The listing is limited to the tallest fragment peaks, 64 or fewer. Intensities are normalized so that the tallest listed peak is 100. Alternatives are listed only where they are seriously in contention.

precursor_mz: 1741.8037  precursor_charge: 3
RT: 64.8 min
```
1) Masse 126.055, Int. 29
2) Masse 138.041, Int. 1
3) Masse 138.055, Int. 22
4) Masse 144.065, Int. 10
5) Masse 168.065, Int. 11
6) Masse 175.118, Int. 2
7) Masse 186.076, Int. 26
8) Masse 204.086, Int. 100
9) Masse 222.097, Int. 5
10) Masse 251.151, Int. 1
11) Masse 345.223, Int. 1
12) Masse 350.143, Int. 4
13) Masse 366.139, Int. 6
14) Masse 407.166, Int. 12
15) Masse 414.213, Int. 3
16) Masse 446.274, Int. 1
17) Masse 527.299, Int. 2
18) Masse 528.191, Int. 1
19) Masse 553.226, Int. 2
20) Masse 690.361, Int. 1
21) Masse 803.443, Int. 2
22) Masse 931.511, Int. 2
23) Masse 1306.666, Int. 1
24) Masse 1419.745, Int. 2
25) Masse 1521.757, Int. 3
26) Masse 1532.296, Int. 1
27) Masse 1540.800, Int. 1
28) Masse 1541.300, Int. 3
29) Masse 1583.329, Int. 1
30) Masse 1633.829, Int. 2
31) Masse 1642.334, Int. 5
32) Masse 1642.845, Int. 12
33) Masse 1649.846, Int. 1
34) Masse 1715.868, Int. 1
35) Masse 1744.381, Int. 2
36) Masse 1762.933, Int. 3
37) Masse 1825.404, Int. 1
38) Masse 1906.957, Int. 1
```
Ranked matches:
1. IHYLYLQNNFITELPVESFQNATGLR carrying about 2143 Da of N-glycan of unsettled composition (confidence 0.90)
Neutral mass: 5222.389 Da
Peaks accounted for:
```
1) Masse 126.055, Int. 29 = ?
2) Masse 138.041, Int. 1 = ?
3) Masse 138.055, Int. 22 = HexNAc fragment oxonium
4) Masse 144.065, Int. 10 = HexNAc fragment oxonium
5) Masse 168.065, Int. 11 = HexNAc-2H2O oxonium
6) Masse 175.118, Int. 2 = y1
7) Masse 186.076, Int. 26 = HexNAc-H2O oxonium
8) Masse 204.086, Int. 100 = HexNAc oxonium
9) Masse 222.097, Int. 5 = ?
10) Masse 251.151, Int. 1 = b2
11) Masse 345.223, Int. 1 = y3
12) Masse 350.143, Int. 4 = ?
13) Masse 366.139, Int. 6 = HexHexNAc oxonium
14) Masse 407.166, Int. 12 = ?
15) Masse 414.213, Int. 3 = b3
16) Masse 446.274, Int. 1 = y4
17) Masse 527.299, Int. 2 = b4
18) Masse 528.191, Int. 1 = Hex2HexNAc oxonium
19) Masse 553.226, Int. 2 = ?
20) Masse 690.361, Int. 1 = b5
21) Masse 803.443, Int. 2 = b6
22) Masse 931.511, Int. 2 = b7
23) Masse 1306.666, Int. 1 = b10
24) Masse 1419.745, Int. 2 = b11
25) Masse 1521.757, Int. 3 = ?
26) Masse 1532.296, Int. 1 = ?
27) Masse 1540.800, Int. 1 = Y0++
28) Masse 1541.300, Int. 3 = Y0++ M+1
29) Masse 1583.329, Int. 1 = ?
30) Masse 1633.829, Int. 2 = ?
31) Masse 1642.334, Int. 5 = Y1++
32) Masse 1642.845, Int. 12 = Y1++ M+1
33) Masse 1649.846, Int. 1 = b13
34) Masse 1715.868, Int. 1 = ?
35) Masse 1744.381, Int. 2 = ?
36) Masse 1762.933, Int. 3 = b14
37) Masse 1825.404, Int. 1 = ?
38) Masse 1906.957, Int. 1 = ?
```

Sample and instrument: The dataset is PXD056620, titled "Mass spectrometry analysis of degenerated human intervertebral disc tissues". The sample material stems from Homo sapiens. Sample details: material: intervertebral disc; clinical group: degenerative disc disease. Proteolysis was carried out with trypsin. Measured on Q Exactive HF (HCD).